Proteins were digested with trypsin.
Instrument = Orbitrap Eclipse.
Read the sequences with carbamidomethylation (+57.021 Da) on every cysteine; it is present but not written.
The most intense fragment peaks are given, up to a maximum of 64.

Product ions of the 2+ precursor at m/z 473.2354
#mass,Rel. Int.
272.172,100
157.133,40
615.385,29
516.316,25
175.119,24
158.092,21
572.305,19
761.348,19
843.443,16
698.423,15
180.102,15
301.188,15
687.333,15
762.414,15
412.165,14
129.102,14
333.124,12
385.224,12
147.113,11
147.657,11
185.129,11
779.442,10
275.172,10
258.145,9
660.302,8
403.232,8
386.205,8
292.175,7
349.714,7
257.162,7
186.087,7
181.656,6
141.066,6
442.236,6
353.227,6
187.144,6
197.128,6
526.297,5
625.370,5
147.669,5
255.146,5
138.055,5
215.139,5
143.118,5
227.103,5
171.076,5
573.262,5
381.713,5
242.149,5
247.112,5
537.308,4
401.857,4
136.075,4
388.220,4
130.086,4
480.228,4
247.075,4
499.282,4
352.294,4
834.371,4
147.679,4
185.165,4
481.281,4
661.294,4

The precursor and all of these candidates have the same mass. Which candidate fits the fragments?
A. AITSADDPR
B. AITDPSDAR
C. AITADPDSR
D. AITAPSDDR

A, namely AITSADDPR.

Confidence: 0.99
Marked peaks:
| m/z | ion |
|---|---|
| 272.172 | y2+ |
| 157.133 | a2+ |
| 175.119 | y1+ |
| 158.092 | y1-NH3+ |
| 761.348 | y7+ |
| 185.129 | b2+ |
| 660.302 | y6+ |
| 255.146 | y2-NH3+ |
| 573.262 | y5+ |
Apparently also in the isolation window: LM[Oxidation]DPSSPGK, 2+, precursor 474.23. Ions: y1+ 147.113, y3+ 301.188, y4+ 388.220, y6+ 572.305, y7+ 687.333, y8+ 834.371